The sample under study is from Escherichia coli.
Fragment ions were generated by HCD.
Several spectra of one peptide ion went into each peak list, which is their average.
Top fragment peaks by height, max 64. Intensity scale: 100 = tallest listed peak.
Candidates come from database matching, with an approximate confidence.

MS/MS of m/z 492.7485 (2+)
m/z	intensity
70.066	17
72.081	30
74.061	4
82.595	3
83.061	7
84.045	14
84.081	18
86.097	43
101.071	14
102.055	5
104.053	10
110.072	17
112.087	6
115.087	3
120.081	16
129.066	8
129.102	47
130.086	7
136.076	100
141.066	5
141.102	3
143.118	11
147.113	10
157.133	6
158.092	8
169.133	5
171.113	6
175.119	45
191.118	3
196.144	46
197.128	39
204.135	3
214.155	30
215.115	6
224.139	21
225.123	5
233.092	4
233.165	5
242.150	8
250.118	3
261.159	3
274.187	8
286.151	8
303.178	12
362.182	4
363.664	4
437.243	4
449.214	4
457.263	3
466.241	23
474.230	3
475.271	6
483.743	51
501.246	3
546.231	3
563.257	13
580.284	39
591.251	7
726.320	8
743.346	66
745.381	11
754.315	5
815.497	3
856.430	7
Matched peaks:
y1	175.119
y2	303.178
y3	466.241
y4	580.284
y5	743.346
y6	856.430
b2	242.150
y1-NH3	158.092
y2-NH3	286.151
y3-NH3	449.214
y4-NH3	563.257
y5-NH3	726.320
y5-NH3++	363.664
b2-H2O	224.139
b2-NH3	225.123
b4-H2O	501.246
a1	101.071
a2	214.155
p-H2O++	483.743
imm. Q-NH3	84.045
imm. L/I	86.097
imm. R-NH3	112.087
imm. Y	136.076
Top hit: QLYNYQR - 99%
Calculated monoisotopic mass: 983.4825 Da
Explained intensity: 57%
Bonds covered: 6 of 6
From protein: Amino-acid acetyltransferase (argA, P0A6C5)
Location: 427-433
Species: Escherichia coli